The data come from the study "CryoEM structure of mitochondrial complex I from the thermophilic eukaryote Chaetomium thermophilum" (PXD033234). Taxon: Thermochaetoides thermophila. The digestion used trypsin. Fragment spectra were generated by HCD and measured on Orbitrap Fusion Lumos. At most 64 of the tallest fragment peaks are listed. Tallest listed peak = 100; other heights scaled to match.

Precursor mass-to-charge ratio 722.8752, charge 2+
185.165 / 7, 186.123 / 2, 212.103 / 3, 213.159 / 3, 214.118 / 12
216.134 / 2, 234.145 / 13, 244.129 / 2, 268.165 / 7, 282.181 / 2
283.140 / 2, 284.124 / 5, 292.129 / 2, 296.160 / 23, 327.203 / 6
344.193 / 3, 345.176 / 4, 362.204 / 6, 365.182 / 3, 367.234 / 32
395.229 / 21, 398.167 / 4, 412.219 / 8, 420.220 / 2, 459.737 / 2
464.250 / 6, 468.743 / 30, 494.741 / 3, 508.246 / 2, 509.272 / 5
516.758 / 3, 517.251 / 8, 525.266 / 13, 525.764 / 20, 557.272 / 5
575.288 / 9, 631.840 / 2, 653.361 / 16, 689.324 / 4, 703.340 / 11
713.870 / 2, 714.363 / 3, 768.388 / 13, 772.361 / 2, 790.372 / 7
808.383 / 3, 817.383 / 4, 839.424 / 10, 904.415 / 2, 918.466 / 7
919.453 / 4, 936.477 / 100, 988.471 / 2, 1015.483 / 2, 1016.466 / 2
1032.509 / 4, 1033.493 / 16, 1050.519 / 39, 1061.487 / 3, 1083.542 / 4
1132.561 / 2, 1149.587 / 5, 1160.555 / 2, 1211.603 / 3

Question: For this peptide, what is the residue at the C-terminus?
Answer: K = lysine.

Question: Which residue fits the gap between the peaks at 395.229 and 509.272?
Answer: Delta = 114.043; match: asparagine (N) (residue mass 114.043).

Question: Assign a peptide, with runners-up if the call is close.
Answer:
#1 (pyro)-QALVNPADKYQSK (0.99)

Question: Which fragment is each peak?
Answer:
936.48,y8
1050.52,y9
367.23,a4
468.74,y8++
296.16,b3
395.23,b4
525.76,y9++
1033.49,y9-NH3
653.36,y5
234.15,y2
525.27,y4
768.39,y6
214.12,int(VN)
703.34,int(PADKYQ)
839.42,y7
517.25,y9-NH3++
412.22,int(PADK)
268.17,a3
918.47,y8-H2O
185.17,int(LV-CO)
327.20,int(LVN)
362.20,y3
509.27,b5
284.12,int(PAD)
1149.59,y10
919.45,y8-NH3
398.17,int(NPAD)
1083.54,b10
1032.51,y9-H2O
345.18,y3-NH3
1211.60,b11
213.16,int(LV)
344.19,y3-H2O
714.36,p-NH3++
516.76,y9-H2O++
212.10,int(NP)
216.13,y2-H2O
420.22,y7++
459.74,y8-H2O++
713.87,p-H2O++
631.84,y11++
244.13,int(DK)
186.12,int(VN-CO)
283.14,int(NPA)
1132.56,y10-NH3
292.13,int(YQ)

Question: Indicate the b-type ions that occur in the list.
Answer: b3, b4, b5, b10 and b11.

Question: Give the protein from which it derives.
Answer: NADH-ubiquinone oxidoreductase 30.4 kDa subunit-like protein (CTHT_0043400, G0S8U1, Chaetomium thermophilum), residues 67 to 79.